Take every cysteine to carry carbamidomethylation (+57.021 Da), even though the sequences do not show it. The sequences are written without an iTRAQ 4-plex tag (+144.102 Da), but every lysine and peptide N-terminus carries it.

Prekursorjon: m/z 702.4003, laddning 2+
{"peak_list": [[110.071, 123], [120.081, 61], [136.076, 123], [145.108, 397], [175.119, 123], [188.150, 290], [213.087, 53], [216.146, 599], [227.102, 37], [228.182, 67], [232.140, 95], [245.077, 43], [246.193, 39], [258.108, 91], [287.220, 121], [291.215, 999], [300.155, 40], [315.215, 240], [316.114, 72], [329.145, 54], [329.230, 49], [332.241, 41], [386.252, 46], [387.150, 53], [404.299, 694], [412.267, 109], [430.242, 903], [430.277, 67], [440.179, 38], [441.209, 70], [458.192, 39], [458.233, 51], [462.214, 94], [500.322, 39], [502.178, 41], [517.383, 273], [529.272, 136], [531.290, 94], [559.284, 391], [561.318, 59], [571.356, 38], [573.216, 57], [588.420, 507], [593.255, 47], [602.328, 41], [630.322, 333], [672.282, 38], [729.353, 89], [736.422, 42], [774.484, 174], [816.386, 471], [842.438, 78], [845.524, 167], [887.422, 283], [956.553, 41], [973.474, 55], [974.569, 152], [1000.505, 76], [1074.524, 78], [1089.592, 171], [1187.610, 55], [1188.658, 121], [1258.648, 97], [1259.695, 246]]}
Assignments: 291.215 (y1); 404.299 (y2); 517.383 (y3); 588.420 (y4); 774.484 (y6); 845.524 (y7); 974.569 (y8); 1089.592 (y9); 1188.658 (y10); 216.146 (b1); 315.215 (b2); 430.242 (b3); 559.284 (b4); 630.322 (b5); 816.386 (b7); 887.422 (b8); 1000.505 (b9); 956.553 (y8-H2O); 188.150 (a1); 287.220 (a2); 531.290 (a4); 602.328 (a5); 245.077 (int. DE); 258.108 (int. AAD); 300.155 (int. DAL); 316.114 (int. DEA); 329.145 (int. AADA); 387.150 (int. DEAA); 145.108 (cleaved tag)
First choice: AVDEAADALLK (secure, 99%)
Modifications: only the fixed ones | Elemental formula: C56[13C]6H106N14[15N]2O20 | Explained intensity: 76% | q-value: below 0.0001 | Taxon: Mus musculus

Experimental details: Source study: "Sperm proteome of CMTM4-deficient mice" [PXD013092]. Sample organism: Mus musculus. The enzyme used for digestion was trypsin. Data were collected on Q Exactive.